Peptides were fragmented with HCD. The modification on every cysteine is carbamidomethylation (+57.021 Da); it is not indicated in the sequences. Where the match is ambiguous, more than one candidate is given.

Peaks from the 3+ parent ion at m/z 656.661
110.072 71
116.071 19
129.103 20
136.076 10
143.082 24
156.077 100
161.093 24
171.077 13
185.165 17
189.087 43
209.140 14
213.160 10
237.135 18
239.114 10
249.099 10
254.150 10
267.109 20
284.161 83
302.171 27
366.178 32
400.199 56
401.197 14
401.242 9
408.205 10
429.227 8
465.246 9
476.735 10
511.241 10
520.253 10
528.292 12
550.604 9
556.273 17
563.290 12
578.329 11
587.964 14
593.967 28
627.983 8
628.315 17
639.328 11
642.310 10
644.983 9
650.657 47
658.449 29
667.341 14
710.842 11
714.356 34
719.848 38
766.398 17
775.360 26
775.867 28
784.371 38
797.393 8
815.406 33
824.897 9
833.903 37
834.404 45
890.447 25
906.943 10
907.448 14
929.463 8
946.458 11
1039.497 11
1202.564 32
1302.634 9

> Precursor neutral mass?
It is 1966.961 Da, since (m/z − 1.00728) × 3 gives that value.

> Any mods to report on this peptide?
Modifications to report: none.

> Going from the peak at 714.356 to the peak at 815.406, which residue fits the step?
A residue mass of 101.048, that of threonine (T), matches the observed gap of 101.050.

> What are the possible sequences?
STLVEHVYSHTGEKPFH
Certainty: secure
Other contenders: none close

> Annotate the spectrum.
156.077: y1 +H | 400.199: y3 +PF | 528.292: y4 +K | 714.356: y6 +GE | 815.406: y7 +T | 408.205: y7^2 | 476.735: y8^2 +H | 1039.497: y9 +S | 520.253: y9^2 | 1202.564: y10 +Y | 719.848: y12^2 +HV | 784.371: y13^2 +E | 833.903: y14^2 +V | 556.273: y14^3 | 890.447: y15^2 +L | 593.967: y15^3 | 189.087: b2 +ST | 302.171: b3 +L | 401.242: b4 +V | 667.341: b6 +EH | 929.463: b8 +VY | 465.246: b8^2 | 906.943: b16^2 | 639.328: y5-18 | 797.393: y7-18 | 511.241: y9-18^2 | 642.310: y11-18^2 | 710.842: y12-18^2 | 775.360: y13-18^2 | 775.867: y13-17^2 | 171.077: b2-18 | 284.161: b3-18 | 824.897: b15-17^2 | 161.093: a2 | 650.657: parent-18^3 | 185.165: internal LV-28 | 209.140: internal HV-28 | 213.160: internal LV | 237.135: internal HV | 239.114: internal HT | 249.099: internal EH-18 | 267.109: internal EH | 366.178: internal VEH | 110.072: imm(H) | 136.076: imm(Y) | 834.404: y14^2 M+1 | 907.448: b16^2 M+1